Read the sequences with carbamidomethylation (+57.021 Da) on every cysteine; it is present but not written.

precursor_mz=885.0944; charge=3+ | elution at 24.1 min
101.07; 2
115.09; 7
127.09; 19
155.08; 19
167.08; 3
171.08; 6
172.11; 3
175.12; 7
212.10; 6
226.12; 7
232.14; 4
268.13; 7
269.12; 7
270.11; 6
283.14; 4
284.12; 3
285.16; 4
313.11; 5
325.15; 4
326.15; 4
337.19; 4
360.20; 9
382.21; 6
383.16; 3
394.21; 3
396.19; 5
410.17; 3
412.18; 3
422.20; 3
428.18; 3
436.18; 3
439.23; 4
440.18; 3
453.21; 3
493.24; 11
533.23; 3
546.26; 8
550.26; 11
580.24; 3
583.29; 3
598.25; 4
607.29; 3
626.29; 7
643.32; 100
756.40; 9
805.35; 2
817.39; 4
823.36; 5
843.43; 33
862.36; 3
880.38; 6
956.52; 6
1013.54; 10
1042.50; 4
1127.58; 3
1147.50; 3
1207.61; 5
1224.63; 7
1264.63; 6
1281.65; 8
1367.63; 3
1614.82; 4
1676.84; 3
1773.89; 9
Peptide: GDTGPP(+15.99)GPQGPP(+15.99)GPQGPNGLSIPGEQGR (confidence 70%)
Neutral mass: 2652.261 Da
Peak annotations:
101.07; 2 imm(Q)
115.09; 7 ?
127.09; 19 internal-GP-CO
155.08; 19 internal-GP
167.08; 3 ?
171.08; 6 internal-P(+15.99)G
172.11; 3 ?
175.12; 7 y1
212.10; 6 internal-PN
226.12; 7 internal-PQ
232.14; 4 y2
268.13; 7 internal-GPP(+15.99)
269.12; 7 internal-GPN
270.11; 6 ?
283.14; 4 internal-GPQ
284.12; 3 internal-PGE
285.16; 4 internal-NGL
313.11; 5 b4-H2O
325.15; 4 internal-GPP(+15.99)G
326.15; 4 internal-GPNG
337.19; 4 ?
360.20; 9 y3
382.21; 6 internal-PNGL
383.16; 3 ?
394.21; 3 ?
396.19; 5 internal-P(+15.99)GPQ
410.17; 3 b5-H2O
412.18; 3 internal-PGEQ
422.20; 3 ?
428.18; 3 b5
436.18; 3 ?
439.23; 4 ?
440.18; 3 ?
453.21; 3 internal-P(+15.99)GPQG
493.24; 11 internal-PP(+15.99)GPQ
533.23; 3 ?
546.26; 8 y5
550.26; 11 internal-PP(+15.99)GPQG
580.24; 3 b7-H2O
583.29; 3 ?
598.25; 4 b7
607.29; 3 ?
626.29; 7 y6-NH3
643.32; 100 y6
756.40; 9 y7
805.35; 2 b9-H2O
817.39; 4 ?
823.36; 5 b9
843.43; 33 y8
862.36; 3 b10-H2O
880.38; 6 b10
956.52; 6 y9
1013.54; 10 y10
1042.50; 4 ?
1127.58; 3 y11
1147.50; 3 b13
1207.61; 5 y12-NH3
1224.63; 7 y12
1264.63; 6 y13-NH3
1281.65; 8 y13
1367.63; 3 ?
1614.82; 4 ?
1676.84; 3 y17
1773.89; 9 y18

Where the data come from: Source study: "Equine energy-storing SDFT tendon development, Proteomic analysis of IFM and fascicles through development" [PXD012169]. The sample analysed here came from Equus caballus. The sample: material: superficial digital flexor tendon fascicles; time: 0-1 month. The peptides result from digestion with trypsin. Instrument | Q Exactive.